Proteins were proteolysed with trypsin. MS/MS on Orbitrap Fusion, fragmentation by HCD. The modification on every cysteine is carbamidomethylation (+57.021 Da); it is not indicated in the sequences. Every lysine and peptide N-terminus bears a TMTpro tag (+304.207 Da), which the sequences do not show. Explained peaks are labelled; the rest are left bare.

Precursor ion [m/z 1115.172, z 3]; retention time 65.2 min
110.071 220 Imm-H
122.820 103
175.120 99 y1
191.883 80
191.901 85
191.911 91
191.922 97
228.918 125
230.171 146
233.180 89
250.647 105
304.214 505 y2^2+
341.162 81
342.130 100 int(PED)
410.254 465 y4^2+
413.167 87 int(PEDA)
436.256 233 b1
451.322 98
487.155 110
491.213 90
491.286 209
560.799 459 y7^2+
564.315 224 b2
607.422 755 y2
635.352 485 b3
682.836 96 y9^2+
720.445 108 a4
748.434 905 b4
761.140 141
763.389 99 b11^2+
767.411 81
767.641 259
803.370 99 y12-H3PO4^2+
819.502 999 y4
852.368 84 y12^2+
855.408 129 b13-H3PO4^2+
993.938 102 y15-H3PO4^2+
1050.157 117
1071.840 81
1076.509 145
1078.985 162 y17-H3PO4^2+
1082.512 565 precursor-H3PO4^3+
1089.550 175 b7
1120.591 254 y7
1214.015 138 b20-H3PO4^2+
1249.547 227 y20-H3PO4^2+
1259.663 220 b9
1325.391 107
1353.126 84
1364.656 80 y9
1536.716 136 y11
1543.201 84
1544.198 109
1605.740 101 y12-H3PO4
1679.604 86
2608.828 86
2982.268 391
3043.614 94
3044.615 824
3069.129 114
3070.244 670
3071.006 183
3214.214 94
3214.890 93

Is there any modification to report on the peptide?
Yes, report phosphorylation on S13.

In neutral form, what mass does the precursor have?
Mass (neutral) 3342.494 Da, computed as (m/z − 1.00728) × 3.

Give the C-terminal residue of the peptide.
Arginine, i.e. R.

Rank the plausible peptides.
MQAIPEDAVHEDS[+79.9663]GDEDGEDPDKR (secure)

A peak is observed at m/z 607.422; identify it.
The ion y2 gives the peak at m/z 607.422; it corresponds to the last 2 residues (KR), charge 1+.

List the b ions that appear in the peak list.
b1, b2, b3, b4, b7, b9 and b11.

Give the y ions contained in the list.
y1, y2, y4, y7, y9, y11 and y12.

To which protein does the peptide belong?
Histone deacetylase 2 (Hdac2, P70288), residues 382 to 405.